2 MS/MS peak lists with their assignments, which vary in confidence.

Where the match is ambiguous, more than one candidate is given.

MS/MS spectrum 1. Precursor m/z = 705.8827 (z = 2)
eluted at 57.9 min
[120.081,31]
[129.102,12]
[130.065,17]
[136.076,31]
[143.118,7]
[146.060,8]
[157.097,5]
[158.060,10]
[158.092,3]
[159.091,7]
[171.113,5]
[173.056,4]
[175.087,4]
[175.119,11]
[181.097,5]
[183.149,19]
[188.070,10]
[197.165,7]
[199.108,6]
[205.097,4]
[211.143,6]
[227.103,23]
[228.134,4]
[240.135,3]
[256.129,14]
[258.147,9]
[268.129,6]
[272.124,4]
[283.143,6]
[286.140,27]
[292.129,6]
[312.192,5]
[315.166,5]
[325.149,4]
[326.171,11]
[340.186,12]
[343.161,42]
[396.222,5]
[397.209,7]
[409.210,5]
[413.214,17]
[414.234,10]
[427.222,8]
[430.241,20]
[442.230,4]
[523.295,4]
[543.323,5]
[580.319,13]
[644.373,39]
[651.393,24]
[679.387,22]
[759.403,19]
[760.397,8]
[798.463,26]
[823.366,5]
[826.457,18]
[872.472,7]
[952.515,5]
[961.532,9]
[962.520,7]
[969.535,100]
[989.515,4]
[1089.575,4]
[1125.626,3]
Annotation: 129.102 internal-GV-CO, 143.118 internal-GL-CO, 157.097 internal-GV, 158.092 y1-NH3, 171.113 internal-GL, 173.056 b2, 175.119 y1, 183.149 internal-PI-CO, 211.143 internal-PI, 228.134 internal-GLG, 256.129 internal-PSA, 258.147 a3, 268.129 b3-H2O, 286.140 b3, 312.192 internal-TLP, 315.166 a4, 325.149 b4-H2O, 326.171 internal-PID, 343.161 b4, 413.214 y4-NH3, 414.234 a5, 427.222 internal-PIDT, 430.241 y4, 442.230 b5, 543.323 y5, 644.373 y6, 759.403 y7, 952.515 y9-NH3, 969.535 y9, 1125.626 y11
Assignment: DGLGVPIDTLPSAR
Confidence: moderate

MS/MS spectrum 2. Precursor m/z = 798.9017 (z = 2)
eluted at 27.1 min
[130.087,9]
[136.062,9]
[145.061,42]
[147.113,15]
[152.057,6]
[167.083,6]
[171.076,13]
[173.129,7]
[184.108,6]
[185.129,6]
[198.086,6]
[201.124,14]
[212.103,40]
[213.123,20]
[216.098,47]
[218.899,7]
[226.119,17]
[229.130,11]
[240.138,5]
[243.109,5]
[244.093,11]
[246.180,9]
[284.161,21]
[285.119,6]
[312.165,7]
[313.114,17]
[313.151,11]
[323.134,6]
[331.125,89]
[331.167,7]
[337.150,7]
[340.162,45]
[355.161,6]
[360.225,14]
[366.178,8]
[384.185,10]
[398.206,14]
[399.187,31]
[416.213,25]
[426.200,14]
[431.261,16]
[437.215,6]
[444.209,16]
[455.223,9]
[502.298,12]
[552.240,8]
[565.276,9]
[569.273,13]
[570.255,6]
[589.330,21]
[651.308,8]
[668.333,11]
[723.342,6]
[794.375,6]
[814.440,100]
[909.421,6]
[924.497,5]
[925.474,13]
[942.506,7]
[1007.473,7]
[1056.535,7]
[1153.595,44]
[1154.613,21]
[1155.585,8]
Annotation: 130.087 y1-NH3, 145.061 b2, 147.113 y1, 184.108 internal-PN-CO, 198.086 b3-H2O, 212.103 internal-PN, 216.098 b3, 226.119 internal-QP, 243.109 internal-NQ, 244.093 internal-GAD, 246.180 y2, 313.114 b4-H2O, 313.151 internal-PQS, 331.125 b4, 340.162 internal-PNQ, 360.225 y3, 384.185 internal-PQSA, 416.213 a5, 426.200 b5-H2O, 431.261 y4, 437.215 internal-PNQP, 444.209 b5, 455.223 internal-PQSAA, 502.298 y5, 565.276 internal-PNQPQ, 589.330 y6, 814.440 y8, 924.497 y9-H2O, 925.474 y9-NH3, 942.506 y9, 1056.535 y10, 1153.595 y11
Assignment: SGADLPNQPQSAANVK
Confidence: moderate

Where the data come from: Cleaved with trypsin. Mass spectrometer: Q Exactive HF.